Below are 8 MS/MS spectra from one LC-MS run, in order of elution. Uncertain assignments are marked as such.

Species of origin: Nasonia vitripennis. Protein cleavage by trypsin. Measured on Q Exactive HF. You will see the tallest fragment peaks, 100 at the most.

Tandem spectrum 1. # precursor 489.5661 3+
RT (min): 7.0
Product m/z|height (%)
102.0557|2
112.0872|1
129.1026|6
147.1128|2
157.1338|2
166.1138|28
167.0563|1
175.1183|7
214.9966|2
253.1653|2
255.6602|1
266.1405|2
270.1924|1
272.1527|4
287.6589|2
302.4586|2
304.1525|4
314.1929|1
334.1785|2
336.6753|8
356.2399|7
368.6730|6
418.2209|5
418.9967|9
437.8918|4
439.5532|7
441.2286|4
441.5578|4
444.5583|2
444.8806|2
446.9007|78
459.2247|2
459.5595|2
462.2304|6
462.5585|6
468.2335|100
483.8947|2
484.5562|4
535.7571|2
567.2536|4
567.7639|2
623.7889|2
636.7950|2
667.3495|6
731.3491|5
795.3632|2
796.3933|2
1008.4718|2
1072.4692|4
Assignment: LRNM(+15.99)AEEM(+15.99)ERR
Probability: 0.99
Matched peaks:
- imm. E, 102.06
- imm. R-NH3, 112.09
- y2^2, 166.11
- y1, 175.12
- b2-NH3, 253.17
- b4^2, 266.14
- b2, 270.19
- y4-CH4SO^2, 272.15
- y4^2, 304.15
- y2-NH3, 314.19
- y5-CH4SO^2, 336.68
- a3, 356.24
- y5^2, 368.67
- p-CH4SO^3, 468.23
- p-NH3^3, 483.89
- b6-CH4SO, 667.35
- b6, 731.35
- b7-CH4SO, 796.39
- b9-CH4SO, 1072.47

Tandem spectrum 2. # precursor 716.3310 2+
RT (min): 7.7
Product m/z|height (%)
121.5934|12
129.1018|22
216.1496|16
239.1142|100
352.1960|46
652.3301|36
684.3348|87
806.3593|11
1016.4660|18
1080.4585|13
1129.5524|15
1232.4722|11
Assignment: THLGHEMM(+15.99)GM(+15.99)KK
Probability: 0.60
Could also be: THLGHEM(+15.99)MGM(+15.99)KK 0.15; THLGHEM(+15.99)M(+15.99)GMKK 0.15
The fragments leave the site open.
Matched peaks, taking the likeliest candidate:
- y1-H2O, 129.10
- b2, 239.11
- b3, 352.20
- p-CH4SO^2, 684.33
- b7, 806.36
- y9-CH4SO, 1016.47
- y9, 1080.46
- y10-CH4SO, 1129.55

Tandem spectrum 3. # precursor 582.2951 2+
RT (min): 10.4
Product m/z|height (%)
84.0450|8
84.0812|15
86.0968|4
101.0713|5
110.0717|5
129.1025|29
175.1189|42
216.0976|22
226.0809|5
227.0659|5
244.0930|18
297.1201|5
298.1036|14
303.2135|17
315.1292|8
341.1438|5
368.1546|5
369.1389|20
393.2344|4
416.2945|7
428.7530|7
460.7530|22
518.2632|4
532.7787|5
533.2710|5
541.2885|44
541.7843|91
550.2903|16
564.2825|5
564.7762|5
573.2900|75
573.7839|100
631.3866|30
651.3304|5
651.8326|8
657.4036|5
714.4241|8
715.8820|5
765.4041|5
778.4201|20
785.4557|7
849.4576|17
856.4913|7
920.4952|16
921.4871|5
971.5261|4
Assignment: QDAAM(+15.99)SQLKR
Probability: 0.99
Matched peaks:
- imm. Q-NH3, 84.05
- imm. K-NH3, 84.08
- imm. L/I, 86.10
- a1, 101.07
- y1, 175.12
- a2, 216.10
- b2-H2O, 226.08
- b2-NH3, 227.07
- b2, 244.09
- b3-H2O, 297.12
- b3-NH3, 298.10
- y2, 303.21
- b3, 315.13
- b4-H2O, 368.15
- b4-NH3, 369.14
- y3, 416.29
- y8-CH4SO^2, 428.75
- y8^2, 460.75
- y9^2, 518.26
- p-CH4SO^2, 550.29
- p-H2O^2, 573.29
- p-NH3^2, 573.78
- y5, 631.39
- y6-CH4SO, 714.42
- y6, 778.42
- y7-CH4SO, 785.46
- y7, 849.46
- y8-CH4SO, 856.49
- y8, 920.50
- y9-CH4SO, 971.53

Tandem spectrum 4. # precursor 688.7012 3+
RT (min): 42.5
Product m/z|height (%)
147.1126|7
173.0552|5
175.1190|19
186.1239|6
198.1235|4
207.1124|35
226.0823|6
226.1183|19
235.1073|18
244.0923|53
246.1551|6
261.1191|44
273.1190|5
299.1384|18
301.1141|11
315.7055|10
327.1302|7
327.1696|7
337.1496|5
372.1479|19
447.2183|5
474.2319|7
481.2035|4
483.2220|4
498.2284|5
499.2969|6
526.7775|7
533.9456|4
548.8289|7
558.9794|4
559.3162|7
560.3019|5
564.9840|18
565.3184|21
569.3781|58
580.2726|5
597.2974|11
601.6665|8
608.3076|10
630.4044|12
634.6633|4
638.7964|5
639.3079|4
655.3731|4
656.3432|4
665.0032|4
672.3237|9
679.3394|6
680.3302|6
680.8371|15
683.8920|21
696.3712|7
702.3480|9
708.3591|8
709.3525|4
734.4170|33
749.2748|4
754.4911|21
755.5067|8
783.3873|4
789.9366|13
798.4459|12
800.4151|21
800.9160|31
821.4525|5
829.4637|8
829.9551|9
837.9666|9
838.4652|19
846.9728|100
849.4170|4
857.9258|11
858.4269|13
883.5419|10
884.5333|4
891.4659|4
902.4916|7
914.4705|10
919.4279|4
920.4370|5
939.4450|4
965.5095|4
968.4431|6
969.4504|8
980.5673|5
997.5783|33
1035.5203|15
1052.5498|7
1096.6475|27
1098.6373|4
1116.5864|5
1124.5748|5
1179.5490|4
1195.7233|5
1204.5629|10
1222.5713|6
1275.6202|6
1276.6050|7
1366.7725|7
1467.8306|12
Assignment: AGDQPQTGNVVNEGKPLLAR
Probability: 0.99
Matched peaks:
- GD internal, 173.06
- y1, 175.12
- GK internal, 186.12
- QP-CO internal, 198.12
- b3-H2O, 226.08
- QP internal, 226.12
- b3, 244.09
- y2, 246.16
- TGN internal, 273.12
- GDQ internal, 301.11
- b4, 372.15
- PQTGN internal, 498.23
- y9^2, 499.30
- y10^2, 548.83
- y5, 569.38
- PQTGNV internal, 597.30
- y12^2, 655.37
- y13^2, 683.89
- y14^2, 734.42
- y7, 754.49
- y15-NH3^2, 789.94
- y15^2, 798.45
- y16-H2O^2, 837.97
- y16-NH3^2, 838.47
- y16^2, 846.97
- y8, 883.54
- y17-NH3^2, 902.49
- b10, 968.44
- y9-NH3, 980.57
- y9, 997.58
- y10, 1096.65
- y11, 1195.72
- y13, 1366.77
- y14, 1467.83

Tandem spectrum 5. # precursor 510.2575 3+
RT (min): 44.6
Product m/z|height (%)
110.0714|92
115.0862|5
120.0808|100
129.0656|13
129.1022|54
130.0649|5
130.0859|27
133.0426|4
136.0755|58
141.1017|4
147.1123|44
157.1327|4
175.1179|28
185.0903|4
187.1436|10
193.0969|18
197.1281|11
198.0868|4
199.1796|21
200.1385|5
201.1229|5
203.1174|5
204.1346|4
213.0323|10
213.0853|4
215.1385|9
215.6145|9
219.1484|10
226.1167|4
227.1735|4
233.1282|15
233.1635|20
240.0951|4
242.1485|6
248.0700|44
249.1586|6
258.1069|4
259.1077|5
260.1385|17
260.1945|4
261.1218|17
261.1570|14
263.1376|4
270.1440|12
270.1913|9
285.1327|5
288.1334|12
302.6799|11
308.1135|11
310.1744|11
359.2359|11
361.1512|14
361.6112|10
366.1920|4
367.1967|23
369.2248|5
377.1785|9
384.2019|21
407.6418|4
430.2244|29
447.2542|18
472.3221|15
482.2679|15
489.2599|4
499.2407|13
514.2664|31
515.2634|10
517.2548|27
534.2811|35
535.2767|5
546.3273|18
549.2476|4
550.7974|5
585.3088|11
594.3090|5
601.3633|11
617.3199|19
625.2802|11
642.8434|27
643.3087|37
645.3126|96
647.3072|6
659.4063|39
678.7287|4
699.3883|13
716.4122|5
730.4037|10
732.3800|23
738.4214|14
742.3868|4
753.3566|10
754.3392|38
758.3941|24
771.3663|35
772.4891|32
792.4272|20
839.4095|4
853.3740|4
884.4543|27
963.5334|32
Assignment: RLC(+57.02)SQLQEFGYK
Probability: 0.99
Matched peaks:
- imm. F, 120.08
- y1-H2O, 129.10
- y1-NH3, 130.09
- imm. C(cam), 133.04
- imm. Y, 136.08
- y1, 147.11
- b3^2, 215.61
- b2, 270.19
- y2, 310.17
- LC(+57.02)S internal, 361.15
- y3, 367.20
- y6-H2O^2, 377.18
- b3, 430.22
- a4, 489.26
- b4-H2O, 499.24
- y4, 514.27
- b4, 517.25
- a5, 617.32
- y5, 643.31
- b5, 645.31
- a6, 730.40
- y6-H2O, 753.36
- y6-NH3, 754.34
- b6, 758.39
- y6, 771.37
- y7, 884.45

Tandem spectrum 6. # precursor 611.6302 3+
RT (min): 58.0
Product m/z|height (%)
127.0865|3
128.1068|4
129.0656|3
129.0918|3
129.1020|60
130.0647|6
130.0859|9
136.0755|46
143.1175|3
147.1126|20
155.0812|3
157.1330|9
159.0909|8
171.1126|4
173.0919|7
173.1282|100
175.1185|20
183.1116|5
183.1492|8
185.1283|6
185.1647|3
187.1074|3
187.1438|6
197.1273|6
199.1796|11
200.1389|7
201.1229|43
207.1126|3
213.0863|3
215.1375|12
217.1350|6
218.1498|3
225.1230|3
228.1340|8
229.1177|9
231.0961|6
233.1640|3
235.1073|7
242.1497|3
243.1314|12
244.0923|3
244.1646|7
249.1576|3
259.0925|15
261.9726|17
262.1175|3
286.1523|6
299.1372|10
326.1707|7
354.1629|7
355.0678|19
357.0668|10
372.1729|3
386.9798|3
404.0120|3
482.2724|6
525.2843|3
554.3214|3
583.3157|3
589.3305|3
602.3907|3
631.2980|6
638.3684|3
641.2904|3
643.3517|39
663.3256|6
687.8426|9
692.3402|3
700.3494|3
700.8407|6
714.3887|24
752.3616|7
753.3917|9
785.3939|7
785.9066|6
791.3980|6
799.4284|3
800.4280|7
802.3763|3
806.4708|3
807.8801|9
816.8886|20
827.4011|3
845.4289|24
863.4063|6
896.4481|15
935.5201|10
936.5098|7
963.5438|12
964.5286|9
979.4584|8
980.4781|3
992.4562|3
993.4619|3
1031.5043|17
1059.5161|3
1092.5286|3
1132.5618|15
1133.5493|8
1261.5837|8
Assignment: TVEEIETWMAPNREK
Probability: 0.90
Matched peaks:
- y1-H2O, 129.10
- y1-NH3, 130.09
- y1, 147.11
- imm. W, 159.09
- a2, 173.13
- b2-H2O, 183.11
- b2, 201.12
- EEI-H2O internal, 354.16
- EEI internal, 372.17
- y10^2, 631.30
- y5, 643.35
- y11^2, 687.84
- y6, 714.39
- y12^2, 752.36
- b7, 802.38
- y13-H2O^2, 807.88
- y13^2, 816.89
- y7, 845.43
- y8, 1031.50
- y9, 1132.56
- y10, 1261.58

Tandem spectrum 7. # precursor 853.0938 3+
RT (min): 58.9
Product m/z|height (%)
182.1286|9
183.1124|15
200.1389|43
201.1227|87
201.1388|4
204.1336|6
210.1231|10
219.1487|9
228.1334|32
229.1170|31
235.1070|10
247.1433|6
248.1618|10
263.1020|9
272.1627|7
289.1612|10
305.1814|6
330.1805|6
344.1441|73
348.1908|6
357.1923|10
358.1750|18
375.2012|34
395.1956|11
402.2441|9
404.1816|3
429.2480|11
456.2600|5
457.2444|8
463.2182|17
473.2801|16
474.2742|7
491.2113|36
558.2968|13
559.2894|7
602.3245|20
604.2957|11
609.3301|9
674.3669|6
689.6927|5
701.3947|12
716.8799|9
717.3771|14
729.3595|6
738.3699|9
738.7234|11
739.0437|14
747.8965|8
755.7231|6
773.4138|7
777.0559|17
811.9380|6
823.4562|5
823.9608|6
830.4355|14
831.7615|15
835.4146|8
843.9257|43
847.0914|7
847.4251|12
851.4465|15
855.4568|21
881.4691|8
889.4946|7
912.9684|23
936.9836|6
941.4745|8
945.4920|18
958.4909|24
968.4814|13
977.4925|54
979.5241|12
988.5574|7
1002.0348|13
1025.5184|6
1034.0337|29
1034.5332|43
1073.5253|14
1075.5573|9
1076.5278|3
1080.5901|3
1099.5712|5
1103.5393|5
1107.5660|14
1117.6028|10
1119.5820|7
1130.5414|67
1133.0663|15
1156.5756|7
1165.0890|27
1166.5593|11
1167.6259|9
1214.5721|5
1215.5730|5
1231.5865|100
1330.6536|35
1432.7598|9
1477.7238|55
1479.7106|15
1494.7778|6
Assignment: DIDFLEDSKAQQSTKLETIM(+15.99)TK
Probability: 0.99
Matched peaks:
- a2, 201.12
- b2, 229.12
- y2, 248.16
- b3, 344.14
- y3, 395.20
- a4, 463.22
- b4, 491.21
- b5, 604.30
- y5, 609.33
- y6-CH4SO, 674.37
- y6, 738.37
- y13^2, 747.90
- y20^3, 777.06
- y14^2, 811.94
- y15-CH4SO^2, 823.46
- y15-CH4SO^2 iso1, 823.96
- p-CH4SO^3, 831.76
- p-H2O^3, 847.09
- p-NH3^3, 847.43
- y7, 851.45
- y15^2, 855.46
- y16^2, 912.97
- y17-CH4SO^2, 945.49
- y17-H2O^2, 968.48
- y17^2, 977.49
- y18-CH4SO^2, 1002.03
- y18^2, 1034.03
- y18^2 iso1, 1034.53
- b19-NH3^2, 1073.53
- y9, 1080.59
- y19^2, 1107.57
- y20-NH3^2, 1156.58
- y20^2, 1165.09
- y10, 1167.63
- y13, 1494.78

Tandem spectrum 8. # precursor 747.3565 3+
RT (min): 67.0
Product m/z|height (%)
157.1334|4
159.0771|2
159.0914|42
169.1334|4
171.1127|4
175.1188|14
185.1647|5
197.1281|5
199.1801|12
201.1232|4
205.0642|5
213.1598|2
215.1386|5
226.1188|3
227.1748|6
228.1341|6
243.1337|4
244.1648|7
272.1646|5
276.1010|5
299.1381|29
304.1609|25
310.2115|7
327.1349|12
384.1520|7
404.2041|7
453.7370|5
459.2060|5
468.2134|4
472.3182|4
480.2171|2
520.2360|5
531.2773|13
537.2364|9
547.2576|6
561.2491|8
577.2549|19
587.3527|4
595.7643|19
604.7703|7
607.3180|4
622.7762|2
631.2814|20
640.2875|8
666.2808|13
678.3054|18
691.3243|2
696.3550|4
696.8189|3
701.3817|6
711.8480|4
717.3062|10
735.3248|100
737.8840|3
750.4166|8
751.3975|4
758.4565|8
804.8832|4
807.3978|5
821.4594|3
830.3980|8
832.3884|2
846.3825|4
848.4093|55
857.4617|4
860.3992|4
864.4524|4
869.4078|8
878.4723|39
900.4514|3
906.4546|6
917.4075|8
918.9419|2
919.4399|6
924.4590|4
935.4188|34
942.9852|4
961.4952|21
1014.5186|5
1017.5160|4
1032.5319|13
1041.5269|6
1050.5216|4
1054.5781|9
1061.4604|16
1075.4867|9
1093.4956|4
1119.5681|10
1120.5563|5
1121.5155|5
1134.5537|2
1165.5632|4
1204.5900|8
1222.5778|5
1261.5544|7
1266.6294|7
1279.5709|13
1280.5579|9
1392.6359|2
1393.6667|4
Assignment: VGGHEDAPTAWSAIIGTGTDER
Probability: 0.99
Matched peaks:
- SA internal, 159.08
- imm. W, 159.09
- IG internal, 171.11
- y1, 175.12
- II-CO internal, 199.18
- II internal, 227.17
- y2, 304.16
- b10-H2O^2, 459.21
- b10^2, 468.21
- b5, 480.22
- y4, 520.24
- b11^2, 561.25
- y5, 577.25
- b12-H2O^2, 595.76
- b12^2, 604.77
- b13-H2O^2, 631.28
- b13^2, 640.29
- b7, 666.28
- y6, 678.31
- y7-H2O, 717.31
- y7, 735.32
- y8-H2O, 830.40
- b9-H2O, 846.38
- y8, 848.41
- b10-H2O, 917.41
- b10, 935.42
- y9, 961.50
- y10-H2O, 1014.52
- y10, 1032.53
- y11, 1119.57
- b13-H2O, 1261.55
- b13, 1279.57
- b14, 1392.64